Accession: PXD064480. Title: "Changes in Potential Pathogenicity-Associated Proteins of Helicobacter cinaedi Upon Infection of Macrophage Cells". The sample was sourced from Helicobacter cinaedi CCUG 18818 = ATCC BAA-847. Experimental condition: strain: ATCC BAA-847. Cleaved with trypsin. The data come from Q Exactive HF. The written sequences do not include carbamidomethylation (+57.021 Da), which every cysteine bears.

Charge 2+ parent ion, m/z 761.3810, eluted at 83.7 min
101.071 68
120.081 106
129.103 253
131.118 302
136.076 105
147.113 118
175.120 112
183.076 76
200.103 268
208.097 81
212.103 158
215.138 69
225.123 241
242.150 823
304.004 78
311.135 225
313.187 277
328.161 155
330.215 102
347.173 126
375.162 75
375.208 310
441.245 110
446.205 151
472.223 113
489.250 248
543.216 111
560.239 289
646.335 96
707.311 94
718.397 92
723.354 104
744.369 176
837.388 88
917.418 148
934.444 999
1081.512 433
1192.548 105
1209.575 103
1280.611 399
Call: IQAQFPNYANPMK (0.99)
Modified residues: none | Error: +1.9 ppm | Intensity explained: 75% | Bonds covered: 9 of 12 | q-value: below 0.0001 | Measured neutral mass: 1520.747 Da | Order not fixed by the main ion series: I1-Q2, Y8-A9, P11-M12
Fragment matches: 101.07 is immonium Q, 120.08 is immonium F, 129.10 is y1-H2O+, 136.08 is immonium Y, 147.11 is y1+, 200.10 is QA internal, 212.10 is PN internal, 225.12 is b2-NH3+, 242.15 is b2+, 313.19 is b3+, 328.16 is QAQ internal, 347.17 is AQF internal, 375.21 is y3+, 441.25 is b4+, 446.21 is PNYA internal, 472.22 is y4-NH3+, 489.25 is y4+, 723.35 is y6+, 837.39 is y7+, 917.42 is y8-NH3+, 934.44 is y8+, 1081.51 is y9+, 1192.55 is y10-NH3+, 1209.58 is y10+, 1280.61 is y11+